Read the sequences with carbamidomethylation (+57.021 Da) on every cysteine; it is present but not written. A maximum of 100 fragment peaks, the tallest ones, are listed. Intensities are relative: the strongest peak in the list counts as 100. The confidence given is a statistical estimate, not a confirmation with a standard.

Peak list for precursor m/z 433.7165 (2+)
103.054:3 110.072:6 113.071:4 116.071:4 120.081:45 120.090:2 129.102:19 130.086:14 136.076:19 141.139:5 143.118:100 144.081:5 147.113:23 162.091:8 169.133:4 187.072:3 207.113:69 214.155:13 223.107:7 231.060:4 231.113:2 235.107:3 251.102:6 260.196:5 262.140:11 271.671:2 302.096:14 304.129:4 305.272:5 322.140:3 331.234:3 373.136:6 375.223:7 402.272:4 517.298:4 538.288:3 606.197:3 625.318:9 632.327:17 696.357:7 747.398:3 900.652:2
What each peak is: {"a2": 207.113, "immonium F": 120.081, "y1": 147.113, "y1-18": 129.102, "y6": 632.327, "int DDA": 302.096, "y1-17": 130.086, "int DDAA": 373.136, "y2": 260.196, "y5": 517.298, "y4": 402.272, "a3": 322.140, "b2": 235.107, "y3": 331.234}
Putative IDs: {"SFDDAALK": 0.99}
Modified residues: none; Formula: C38H59N9O14; Calculated mass: 865.4181 Da; Precursor error: +0.3 ppm; Protein: Large ribosomal subunit protein uL1 (rplA, Q0K603); Protein positions: 179-186; Species: Cupriavidus necator; Precursor neutral mass: 865.418 Da; Order not fixed by the main ion series: S1-F2

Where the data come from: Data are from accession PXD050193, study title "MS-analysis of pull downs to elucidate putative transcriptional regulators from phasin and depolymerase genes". The origin of the sample is Cupriavidus necator H16. The sample: strain: Re2058/pCB113 (derived from H16); material: promoter pull-down eluate from crude protein extract; medium: mineral salts medium with canola oil and urea; treatment: promoter DNA pull-down. Cleaved with trypsin. Mass spectrometer used: Q Exactive HF. Multiply charged fragments may be listed at their singly charged m/z, since the data were charge-deconvoluted.